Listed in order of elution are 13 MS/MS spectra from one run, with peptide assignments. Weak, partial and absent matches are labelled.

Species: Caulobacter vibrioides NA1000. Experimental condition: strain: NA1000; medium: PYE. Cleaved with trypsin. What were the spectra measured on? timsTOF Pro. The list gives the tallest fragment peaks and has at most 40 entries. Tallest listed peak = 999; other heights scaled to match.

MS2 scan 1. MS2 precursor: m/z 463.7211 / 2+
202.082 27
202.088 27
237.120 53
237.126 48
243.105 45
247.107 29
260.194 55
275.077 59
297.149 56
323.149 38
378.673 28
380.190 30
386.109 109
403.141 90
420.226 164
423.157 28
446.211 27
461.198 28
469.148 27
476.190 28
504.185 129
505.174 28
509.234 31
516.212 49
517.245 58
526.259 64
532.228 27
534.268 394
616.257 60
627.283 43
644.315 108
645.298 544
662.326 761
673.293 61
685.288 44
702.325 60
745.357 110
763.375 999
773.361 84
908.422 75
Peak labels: {"y2 +IK": 260.194, "y3 +C[Carbamidomethyl]": 420.226, "y4 +N": 534.268, "y5 +Q": 662.326, "y6 +T": 763.375, "y4-NH3": 517.245, "y5-NH3": 645.298, "y6-H2O": 745.357, "b2-H2O": 247.107, "int NC[Carbamidomethyl]": 275.077, "int QNC[Carbamidomethyl]": 403.141, "int TQNC[Carbamidomethyl]": 504.185}
Ranked matches:
  YTQNC[Carbamidomethyl]IK | firm
Precursor mass error: -5.5 ppm; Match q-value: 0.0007

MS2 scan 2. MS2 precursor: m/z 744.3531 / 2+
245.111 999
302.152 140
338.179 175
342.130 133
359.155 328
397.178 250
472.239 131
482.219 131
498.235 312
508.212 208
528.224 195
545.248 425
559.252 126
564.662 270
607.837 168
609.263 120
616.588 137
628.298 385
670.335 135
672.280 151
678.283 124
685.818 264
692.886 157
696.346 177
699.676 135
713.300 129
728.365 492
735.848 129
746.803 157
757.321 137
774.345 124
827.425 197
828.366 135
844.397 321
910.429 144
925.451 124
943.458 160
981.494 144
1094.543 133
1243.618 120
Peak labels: {"y2 +PE": 245.111, "y3 +N": 359.155, "y5 +VS": 545.248, "b5": 498.235, "b8 +QFA": 844.397, "b9 +V": 943.458, "b12 +VSN": 1243.618, "y3-NH3": 342.130, "y5-NH3": 528.224, "b6-NH3": 609.263, "b9-H2O": 925.451, "precursor-NH3^2": 735.848}
Ranked matches:
  TNPNAQFAVVSNPE | fair

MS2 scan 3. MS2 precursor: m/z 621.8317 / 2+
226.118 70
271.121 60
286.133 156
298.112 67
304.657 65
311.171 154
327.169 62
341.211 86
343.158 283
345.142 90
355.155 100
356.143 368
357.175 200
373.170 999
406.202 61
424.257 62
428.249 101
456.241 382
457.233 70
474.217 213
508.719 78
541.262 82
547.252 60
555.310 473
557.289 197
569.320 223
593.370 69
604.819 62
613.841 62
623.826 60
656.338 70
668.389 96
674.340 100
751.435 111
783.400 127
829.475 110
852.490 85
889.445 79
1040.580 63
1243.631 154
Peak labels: {"y3 +PQE": 373.170, "y4 +T": 474.217, "y6 +VT": 674.340, "b3 +IDG": 286.133, "b4 +A": 357.175, "b5 +V": 456.241, "b6 +L": 569.320, "b7 +V": 668.389, "y3-H2O": 355.155, "y3-NH3": 356.143, "b8-H2O": 751.435, "b9-H2O": 852.490, "a5": 428.249, "int PQ": 226.118, "int DGAV": 343.158}
Ranked matches:
  IDGAVLVTTPQE | firm
Precursor mass error: -1.2 ppm; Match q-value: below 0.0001

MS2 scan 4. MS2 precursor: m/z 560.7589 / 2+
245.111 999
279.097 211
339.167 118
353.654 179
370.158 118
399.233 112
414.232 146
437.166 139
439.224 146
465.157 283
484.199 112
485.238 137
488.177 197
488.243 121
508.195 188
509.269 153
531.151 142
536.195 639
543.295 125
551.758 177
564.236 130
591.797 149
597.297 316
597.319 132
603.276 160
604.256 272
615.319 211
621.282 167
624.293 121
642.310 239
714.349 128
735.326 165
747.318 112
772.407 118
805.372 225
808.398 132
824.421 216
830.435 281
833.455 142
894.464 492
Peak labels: {"y2 +PE": 245.111, "b4": 465.157, "b5 +A": 536.195, "a4": 437.166, "precursor-H2O^2": 551.758}
Ranked matches:
  AYDDAIGGLPE | tentative

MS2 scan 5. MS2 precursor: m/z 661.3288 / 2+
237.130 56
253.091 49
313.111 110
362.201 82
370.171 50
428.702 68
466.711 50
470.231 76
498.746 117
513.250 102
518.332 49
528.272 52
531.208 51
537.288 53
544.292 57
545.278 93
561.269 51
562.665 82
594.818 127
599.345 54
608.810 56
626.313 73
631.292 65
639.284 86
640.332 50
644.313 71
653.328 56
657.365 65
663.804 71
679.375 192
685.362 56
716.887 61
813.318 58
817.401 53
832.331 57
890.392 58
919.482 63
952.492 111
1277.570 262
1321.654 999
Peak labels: {"y3 +HVD": 370.171, "y6 +PLV": 679.375, "b2 +DH": 253.091, "b8": 952.492, "b9^2 +H": 545.278, "b10^2 +V": 594.818, "precursor": 1321.654}
Ranked matches:
  DHYNIPLVHVD | firm
Precursor mass error: -2.4 ppm; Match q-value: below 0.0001

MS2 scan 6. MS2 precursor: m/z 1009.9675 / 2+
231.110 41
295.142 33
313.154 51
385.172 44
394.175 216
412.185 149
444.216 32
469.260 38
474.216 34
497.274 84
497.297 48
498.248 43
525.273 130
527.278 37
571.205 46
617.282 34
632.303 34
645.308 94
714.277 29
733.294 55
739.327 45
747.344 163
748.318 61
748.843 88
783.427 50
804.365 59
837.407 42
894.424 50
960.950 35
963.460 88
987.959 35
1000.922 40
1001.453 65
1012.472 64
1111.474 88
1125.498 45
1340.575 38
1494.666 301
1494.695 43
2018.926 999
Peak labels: {"y8": 894.424, "y10 +GC[Carbamidomethyl]": 1111.474, "y14": 1494.666, "y15^2 +L": 804.365, "b3 +FTY": 412.185, "b4 +L": 525.273, "b7 +PNT": 837.407, "b10 +AGC[Carbamidomethyl]": 1125.498, "y14-NH3^2": 739.327, "b2-H2O": 231.110, "b3-H2O": 394.175, "a4": 497.274, "precursor-NH3^2": 1001.453, "precursor": 2018.926}
Ranked matches:
  FTYLPNTAGC[Carbamidomethyl]FTGEDAVR | good
Precursor mass error: +0.0 ppm; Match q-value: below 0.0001

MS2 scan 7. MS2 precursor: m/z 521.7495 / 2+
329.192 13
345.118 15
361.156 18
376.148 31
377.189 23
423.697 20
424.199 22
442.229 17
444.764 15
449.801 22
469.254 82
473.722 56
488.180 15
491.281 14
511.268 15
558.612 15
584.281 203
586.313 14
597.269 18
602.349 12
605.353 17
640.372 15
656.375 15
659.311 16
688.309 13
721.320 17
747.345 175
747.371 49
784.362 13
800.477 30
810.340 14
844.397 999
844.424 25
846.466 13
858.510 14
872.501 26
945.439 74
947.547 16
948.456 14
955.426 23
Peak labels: {"y3 +FFR": 469.254, "y4 +D": 584.281, "y5 +Y": 747.345, "y6 +P": 844.397, "y7 +T": 945.439, "b6": 721.320, "int PYD": 376.148}
Ranked matches:
  PTPYDFFR | firm
Precursor mass error: -7.2 ppm; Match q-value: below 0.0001

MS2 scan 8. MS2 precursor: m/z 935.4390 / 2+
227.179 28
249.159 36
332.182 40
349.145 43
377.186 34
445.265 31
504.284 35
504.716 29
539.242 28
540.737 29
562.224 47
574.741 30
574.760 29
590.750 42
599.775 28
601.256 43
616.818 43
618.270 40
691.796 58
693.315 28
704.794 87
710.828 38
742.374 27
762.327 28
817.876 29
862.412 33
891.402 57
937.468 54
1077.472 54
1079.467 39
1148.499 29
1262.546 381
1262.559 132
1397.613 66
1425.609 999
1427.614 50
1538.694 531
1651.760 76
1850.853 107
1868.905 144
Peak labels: {"y3 +LAE": 332.182, "y4 +L": 445.265, "b9": 891.402, "b11 +DA": 1077.472, "b12 +A": 1148.499, "b13 +N": 1262.546, "b14 +Y": 1425.609, "b15 +L": 1538.694, "a14": 1397.613, "int NYLL": 504.284}
Ranked matches:
  VFGPGGM[Oxidation]TQDAANYLLAE | good
Precursor mass error: +1.1 ppm; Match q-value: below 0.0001

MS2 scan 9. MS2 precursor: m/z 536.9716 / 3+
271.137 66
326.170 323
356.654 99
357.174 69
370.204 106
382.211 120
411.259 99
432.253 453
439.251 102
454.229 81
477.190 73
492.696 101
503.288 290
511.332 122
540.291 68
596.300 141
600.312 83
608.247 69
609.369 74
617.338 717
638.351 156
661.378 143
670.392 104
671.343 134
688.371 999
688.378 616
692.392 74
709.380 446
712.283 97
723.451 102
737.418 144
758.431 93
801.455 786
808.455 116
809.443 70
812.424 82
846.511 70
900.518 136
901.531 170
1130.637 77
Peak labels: {"y4": 432.253, "y5 +A": 503.288, "y6 +N": 617.338, "y7 +A": 688.371, "y8 +I": 801.455, "y9 +V": 900.518, "b4": 271.137, "b7 +PLD": 596.300, "b8 +I": 709.380, "b9 +V": 808.455, "y6-NH3": 600.312, "y7-NH3": 671.343, "y13-NH3^2": 661.378, "int PLD": 326.170, "int IANA": 370.204, "int PLDI": 439.251}
Ranked matches:
  AAGAPLDIVIANAGVTR | firm
Precursor mass error: -4.1 ppm; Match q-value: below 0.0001

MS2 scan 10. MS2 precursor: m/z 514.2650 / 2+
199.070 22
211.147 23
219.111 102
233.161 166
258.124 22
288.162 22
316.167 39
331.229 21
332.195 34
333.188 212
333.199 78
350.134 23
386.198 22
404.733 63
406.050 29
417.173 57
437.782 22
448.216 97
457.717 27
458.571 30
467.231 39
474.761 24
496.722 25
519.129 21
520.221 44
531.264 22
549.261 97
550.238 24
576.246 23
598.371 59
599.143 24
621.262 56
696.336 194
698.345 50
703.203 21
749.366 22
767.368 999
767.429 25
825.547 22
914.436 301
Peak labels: {"y2 +WK": 333.188, "y3 +D": 448.216, "y4 +T": 549.261, "y5 +F": 696.336, "y6 +A": 767.368, "y7 +F": 914.436, "y7^2": 457.717, "b3 +LFA": 332.195, "y2-NH3": 316.167, "y6-H2O": 749.366, "a2": 233.161, "int FA": 219.111}
Ranked matches:
  LFAFTDWK | firm
Precursor mass error: -2.0 ppm; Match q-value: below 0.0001

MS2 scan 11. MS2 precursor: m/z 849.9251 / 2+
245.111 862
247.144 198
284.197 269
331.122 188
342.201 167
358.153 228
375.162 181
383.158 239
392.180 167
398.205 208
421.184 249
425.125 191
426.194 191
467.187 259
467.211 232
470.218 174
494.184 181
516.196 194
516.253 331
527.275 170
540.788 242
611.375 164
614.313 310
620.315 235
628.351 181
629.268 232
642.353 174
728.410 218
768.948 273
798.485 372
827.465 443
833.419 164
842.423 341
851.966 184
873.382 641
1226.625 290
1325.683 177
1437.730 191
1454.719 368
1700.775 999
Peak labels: {"y2 +PE": 245.111, "y8": 873.382, "b7": 614.313, "b13": 1226.625, "b14 +V": 1325.683, "b15 +E": 1454.719, "int GSAD": 331.122}
Ranked matches:
  ALGSADVLVLDGDVEPE | fair

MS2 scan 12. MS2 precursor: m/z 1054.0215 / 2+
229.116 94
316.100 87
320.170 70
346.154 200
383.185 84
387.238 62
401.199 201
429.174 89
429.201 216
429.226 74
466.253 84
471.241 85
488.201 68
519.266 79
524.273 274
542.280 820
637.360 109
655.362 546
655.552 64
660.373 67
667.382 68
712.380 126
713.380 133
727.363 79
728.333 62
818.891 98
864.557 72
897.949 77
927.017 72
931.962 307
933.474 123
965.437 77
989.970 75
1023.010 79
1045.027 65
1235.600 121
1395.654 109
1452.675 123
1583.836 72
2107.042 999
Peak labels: {"y7": 727.363, "y13": 1395.654, "y14 +G": 1452.675, "b4": 429.201, "b5 +I": 542.280, "b6 +L": 655.362, "b7 +G": 712.380, "b18^2": 931.962, "b5-H2O": 524.273, "b6-H2O": 637.360, "precursor-H2O^2": 1045.027, "precursor": 2107.042, "int DL": 229.116}
Ranked matches:
  EADLILGPFADTHGPNLTPE | good
Precursor mass error: +0.7 ppm; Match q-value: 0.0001

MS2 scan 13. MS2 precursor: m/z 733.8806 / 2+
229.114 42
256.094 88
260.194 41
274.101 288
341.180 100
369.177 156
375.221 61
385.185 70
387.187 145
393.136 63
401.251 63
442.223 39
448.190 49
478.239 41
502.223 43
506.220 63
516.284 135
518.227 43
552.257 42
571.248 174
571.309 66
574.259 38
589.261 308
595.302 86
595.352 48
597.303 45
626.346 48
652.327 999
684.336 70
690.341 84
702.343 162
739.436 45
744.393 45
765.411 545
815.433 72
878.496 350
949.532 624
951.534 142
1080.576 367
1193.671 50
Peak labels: {"y2 +LK": 260.194, "y3 +D": 375.221, "y5 +GY": 595.302, "y6 +G": 652.327, "y7 +L": 765.411, "y8 +L": 878.496, "y9 +A": 949.532, "y10 +M": 1080.576, "y11 +L": 1193.671, "b3 +DAS": 274.101, "b4 +L": 387.187, "b5 +M": 518.227, "b6 +A": 589.261, "b7 +L": 702.343, "b8 +L": 815.433, "b3-H2O": 256.094, "b4-H2O": 369.177, "b6-H2O": 571.248, "b7-H2O": 684.336, "int GGYD": 393.136}
Ranked matches:
  DASLMALLGGYDLK | firm
Precursor mass error: -1.4 ppm; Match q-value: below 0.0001